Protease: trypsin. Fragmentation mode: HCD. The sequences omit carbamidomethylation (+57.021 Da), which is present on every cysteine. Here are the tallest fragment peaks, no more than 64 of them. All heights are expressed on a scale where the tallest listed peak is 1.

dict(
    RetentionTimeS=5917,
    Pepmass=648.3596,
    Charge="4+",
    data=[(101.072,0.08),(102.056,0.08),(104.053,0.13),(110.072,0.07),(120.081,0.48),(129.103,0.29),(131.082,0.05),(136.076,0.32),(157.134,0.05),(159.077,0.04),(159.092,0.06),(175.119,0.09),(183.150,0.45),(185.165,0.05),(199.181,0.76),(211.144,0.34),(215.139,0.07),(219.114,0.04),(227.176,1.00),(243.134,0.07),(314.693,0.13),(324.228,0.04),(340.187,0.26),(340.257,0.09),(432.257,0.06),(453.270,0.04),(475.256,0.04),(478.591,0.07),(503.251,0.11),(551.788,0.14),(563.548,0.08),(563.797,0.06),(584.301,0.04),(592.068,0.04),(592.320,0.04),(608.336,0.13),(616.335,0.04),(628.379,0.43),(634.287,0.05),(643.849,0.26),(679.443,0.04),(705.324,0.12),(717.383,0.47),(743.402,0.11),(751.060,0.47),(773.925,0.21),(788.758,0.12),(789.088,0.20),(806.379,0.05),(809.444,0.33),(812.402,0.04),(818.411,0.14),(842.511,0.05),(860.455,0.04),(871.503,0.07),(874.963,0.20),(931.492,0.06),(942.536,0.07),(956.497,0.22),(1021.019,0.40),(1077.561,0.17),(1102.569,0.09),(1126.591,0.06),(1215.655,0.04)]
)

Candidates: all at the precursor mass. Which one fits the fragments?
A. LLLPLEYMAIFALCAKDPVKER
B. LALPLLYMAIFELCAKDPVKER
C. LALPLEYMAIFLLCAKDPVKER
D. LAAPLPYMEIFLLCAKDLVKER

Answer: A

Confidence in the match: 99%
Identified fragments:
Imm-E: 102.056
Imm-M: 104.053
Imm-F: 120.081
Imm-Y: 136.076
y1: 175.119
int LP-CO: 183.150
a2: 199.181
int LP: 211.144
int LE-CO: 215.139
int FA: 219.114
b2: 227.176
int LE: 243.134
y5²⁺: 314.693
int LLP: 324.228
int PLE: 340.187
b3: 340.257
y3: 432.257
int LPLE: 453.270
y12³⁺: 478.591
int PLEY: 503.251
y9²⁺: 551.788
y19⁴⁺: 563.548
y19⁴⁺+i: 563.797
y10²⁺: 608.336
y5: 628.379
int PLEYM: 634.287
y11²⁺: 643.849
b6: 679.443
int PLEYMA: 705.324
y12²⁺: 717.383
y6: 743.402
y19³⁺: 751.060
y13²⁺: 773.925
y20³⁺: 788.758
y20³⁺+i: 789.088
y14²⁺: 809.444
b7: 842.511
y7: 871.503
y15²⁺: 874.963
y8: 942.536
y16²⁺: 956.497
y17²⁺: 1021.019
y18²⁺: 1077.561
y9: 1102.569
y10: 1215.655